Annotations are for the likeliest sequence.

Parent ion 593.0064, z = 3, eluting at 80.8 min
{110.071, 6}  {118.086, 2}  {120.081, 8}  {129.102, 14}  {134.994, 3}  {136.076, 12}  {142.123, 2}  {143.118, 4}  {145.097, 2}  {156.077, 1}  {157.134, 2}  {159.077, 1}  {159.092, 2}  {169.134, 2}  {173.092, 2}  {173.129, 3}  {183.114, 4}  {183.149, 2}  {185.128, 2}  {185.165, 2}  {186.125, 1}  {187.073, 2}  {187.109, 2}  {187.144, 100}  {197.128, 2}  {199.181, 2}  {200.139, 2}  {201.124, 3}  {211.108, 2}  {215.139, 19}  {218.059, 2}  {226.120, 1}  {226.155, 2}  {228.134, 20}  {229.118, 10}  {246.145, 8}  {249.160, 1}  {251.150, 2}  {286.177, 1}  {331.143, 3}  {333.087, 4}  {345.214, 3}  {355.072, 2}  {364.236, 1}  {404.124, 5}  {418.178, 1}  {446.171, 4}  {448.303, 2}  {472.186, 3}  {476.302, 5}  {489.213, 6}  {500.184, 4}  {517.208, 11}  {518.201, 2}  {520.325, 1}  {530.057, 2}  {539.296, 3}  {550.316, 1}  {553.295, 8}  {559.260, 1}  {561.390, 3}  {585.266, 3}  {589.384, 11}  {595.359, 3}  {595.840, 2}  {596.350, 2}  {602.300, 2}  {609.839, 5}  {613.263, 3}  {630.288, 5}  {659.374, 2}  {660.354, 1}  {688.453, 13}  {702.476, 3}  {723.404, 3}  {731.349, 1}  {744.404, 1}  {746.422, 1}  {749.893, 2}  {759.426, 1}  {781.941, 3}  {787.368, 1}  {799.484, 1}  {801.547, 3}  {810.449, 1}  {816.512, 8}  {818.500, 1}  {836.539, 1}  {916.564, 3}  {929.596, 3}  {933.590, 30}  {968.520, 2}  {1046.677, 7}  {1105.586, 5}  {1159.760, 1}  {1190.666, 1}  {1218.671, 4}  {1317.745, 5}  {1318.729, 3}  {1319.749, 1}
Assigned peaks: 110.07 is imm. H; 118.09 is y1; 157.13 is int LA-CO; 159.08 is int AD-CO; 185.13 is int LA; 187.07 is int AD; 187.14 is a2; 197.13 is b2-H2O; 215.14 is b2; 218.06 is int CN; 226.16 is int PK; 228.13 is y2-H2O; 229.12 is y2-NH3; 246.15 is y2; 251.15 is int LH; 286.18 is b3; 331.14 is int CNL; 333.09 is int DCN; 345.21 is y3; 364.24 is int LHI; 404.12 is int ADCN; 446.17 is int DCNL; 476.30 is int PKLH; 589.38 is int PKLHI; 595.36 is y5; 688.45 is int PKLHIV; 746.42 is y13 2+; 781.94 is y14 2+; 836.54 is y7; 916.56 is y8-NH3; 933.59 is y8; 1046.68 is y9; 1159.76 is y10
Top hit: TLADCNLLPKLHIVQV (confidence 0.99)
Modified residues: none
Theoretical neutral mass: 1775.9968 Da
Matched intensity: 58%
Bonds covered: 10 of 15
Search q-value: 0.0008
Measured neutral mass: 1775.997 Da
Residues the ladder does not order: T1-L2, D4-N6, K10-L11, H12-I13

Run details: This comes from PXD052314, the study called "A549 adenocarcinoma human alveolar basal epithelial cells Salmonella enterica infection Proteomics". Organisms in this study: Escherichia coli and Homo sapiens. Undigested sample; no protease applied. For these measurements the instrument was Orbitrap Exploris 480 and fragmentation was done by HCD.